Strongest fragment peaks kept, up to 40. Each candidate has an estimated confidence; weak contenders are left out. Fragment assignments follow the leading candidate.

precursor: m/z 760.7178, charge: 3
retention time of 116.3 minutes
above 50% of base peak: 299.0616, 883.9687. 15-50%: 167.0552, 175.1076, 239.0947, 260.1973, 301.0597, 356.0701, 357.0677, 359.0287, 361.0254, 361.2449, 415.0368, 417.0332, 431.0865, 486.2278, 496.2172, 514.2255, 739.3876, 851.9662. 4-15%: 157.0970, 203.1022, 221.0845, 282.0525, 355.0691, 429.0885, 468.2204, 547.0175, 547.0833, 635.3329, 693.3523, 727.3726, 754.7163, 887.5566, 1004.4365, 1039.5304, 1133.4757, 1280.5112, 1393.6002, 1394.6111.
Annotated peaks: 260.1973 (y2); 361.2449 (y3); 887.5566 (y8); 883.9687 (y15++); 1039.5304 (y18++); 693.3523 (y18+++); 203.1022 (b2); 514.2255 (b5); 1004.4365 (b9); 1133.4757 (b10); 1280.5112 (b11); 1393.6002 (b12); 851.9662 (y15-CH4SO++); 496.2172 (b5-H2O); 175.1076 (a2); 486.2278 (a5); 739.3876 (precursor-CH4SO+++); 754.7163 (precursor-H2O+++)
Possible sequences:
1. TTSSHPTYEEM(ox)IKDAIVTLK | 90%
Modifications: oxidation on M11; Elemental formula: C99H162N24O35S; Calculated mass: 2279.1355 Da; Explained intensity: 46%; Bond coverage: 8 of 19; Precursor neutral mass: 2279.132 Da; Residues the ladder does not order: S3-H5, P6-E9, K13-V17, L19-K20

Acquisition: The sample under study is from Arabidopsis thaliana. Conditions of this sample: material: seedling nuclei; time: 10 days old; genotype: DEK3 T313A-GFP (phospho-null); treatment: GFP immunoprecipitation; extract: anti-GFP pull-down of cross-linked nuclear extract. Proteins were cut into peptides with trypsin. Fragmentation by HCD; spectra measured on Q Exactive.